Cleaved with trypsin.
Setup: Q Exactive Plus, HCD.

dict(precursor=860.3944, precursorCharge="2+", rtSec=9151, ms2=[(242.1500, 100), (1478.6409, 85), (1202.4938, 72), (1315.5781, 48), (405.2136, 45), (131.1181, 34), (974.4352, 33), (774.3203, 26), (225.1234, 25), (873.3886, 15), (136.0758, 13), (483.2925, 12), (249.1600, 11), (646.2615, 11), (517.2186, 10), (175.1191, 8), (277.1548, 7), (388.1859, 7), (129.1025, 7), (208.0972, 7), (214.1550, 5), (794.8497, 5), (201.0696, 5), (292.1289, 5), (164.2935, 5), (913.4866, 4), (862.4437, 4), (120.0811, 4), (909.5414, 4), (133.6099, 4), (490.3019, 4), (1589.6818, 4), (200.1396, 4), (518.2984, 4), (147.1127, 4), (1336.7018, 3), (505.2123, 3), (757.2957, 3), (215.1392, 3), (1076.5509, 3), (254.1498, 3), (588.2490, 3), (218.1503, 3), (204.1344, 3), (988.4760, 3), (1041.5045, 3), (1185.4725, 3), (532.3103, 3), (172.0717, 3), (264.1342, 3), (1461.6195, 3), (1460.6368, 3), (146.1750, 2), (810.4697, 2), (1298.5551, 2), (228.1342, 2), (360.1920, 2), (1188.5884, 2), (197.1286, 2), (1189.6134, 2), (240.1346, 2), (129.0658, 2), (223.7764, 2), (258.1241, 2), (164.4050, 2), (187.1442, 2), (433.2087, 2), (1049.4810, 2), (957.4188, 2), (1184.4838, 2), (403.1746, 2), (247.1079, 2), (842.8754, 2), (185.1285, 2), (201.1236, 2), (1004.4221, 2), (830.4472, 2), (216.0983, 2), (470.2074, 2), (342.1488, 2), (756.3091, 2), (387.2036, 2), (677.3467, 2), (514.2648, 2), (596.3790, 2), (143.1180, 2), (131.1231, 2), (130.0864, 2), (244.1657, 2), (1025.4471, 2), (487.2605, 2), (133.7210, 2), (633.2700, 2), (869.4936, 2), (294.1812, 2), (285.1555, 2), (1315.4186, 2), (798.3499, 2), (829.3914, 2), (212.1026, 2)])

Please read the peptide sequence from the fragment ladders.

The 2+ precursor at m/z 860.3944 corresponds to a neutral mass of 1718.774 Da.

y series | from C-terminus | start H2O + H+ (19.018):
y1 175.1191: +156.1013 = R
y2 403.1746: +228.0555 = C(+125.05)
y3 517.2186: +114.0440 = N
y4 646.2615: +129.0429 = E
y5 774.3203: +128.0588 = Q
y6 873.3886: +99.0683 = V
y7 974.4352: +101.0466 = T
y8 1202.4938: +228.0586 = C(+125.05)
y9 1315.5781: +113.0843 = L/I
y10 1478.6409: +163.0628 = Y
The gap from the last y ion to the whole peptide (MH+) is 241.14, which corresponds to a gap that may be L/I + Q (this step gives no order)

With a proton (1.007) as the starting point, the b ladder from the N-terminus reads:
b2 242.1500: +241.1427 = a gap that may be L/I + Q (this step gives no order)
b3 405.2136: +163.0636 = Y
b4 518.2984: +113.0848 = L/I

Putting the steps together: {241.1427}YLC[Nethylmaleimide]TVQENC[Nethylmaleimide]R. This is not a full sequence. Read L as L or I.

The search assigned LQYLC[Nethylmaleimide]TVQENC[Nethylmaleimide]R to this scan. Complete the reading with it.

The gap of 241.1427 is LQ, calculated 241.143.
Its calculated mass is 1718.776 Da, and the precursor gives 1718.774.

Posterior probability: 99%
Assignments: 242.1500 -> b2; 1478.6409 -> y10; 1202.4938 -> y8; 1315.5781 -> y9; 405.2136 -> b3; 974.4352 -> y7; 774.3203 -> y5; 225.1234 -> b2-NH3; 873.3886 -> y6; 136.0758 -> imm. Y; 249.1600 -> YL-CO internal; 646.2615 -> y4; 517.2186 -> y3; 175.1191 -> y1; 277.1548 -> YL internal; 388.1859 -> b3-NH3; 214.1550 -> a2; 794.8497 -> y11-H2O++; 292.1289 -> QY internal; 490.3019 -> a4; 1589.6818 -> y11-NH3; 200.1396 -> VQ-CO internal; 518.2984 -> b4; 505.2123 -> YLC[Nethylmaleimide] internal; 757.2957 -> y5-NH3; 1185.4725 -> y8-NH3; 264.1342 -> QY-CO internal; 1461.6195 -> y10-NH3; 1460.6368 -> y10-H2O; 1298.5551 -> y9-NH3; 228.1342 -> VQ internal; 957.4188 -> y7-NH3; 1184.4838 -> y8-H2O; 403.1746 -> y2; 201.1236 -> TV internal; 342.1488 -> LC[Nethylmaleimide] internal; 756.3091 -> y5-H2O; 387.2036 -> b3-H2O; 633.2700 -> QYLC[Nethylmaleimide] internal; 829.3914 -> b6-H2O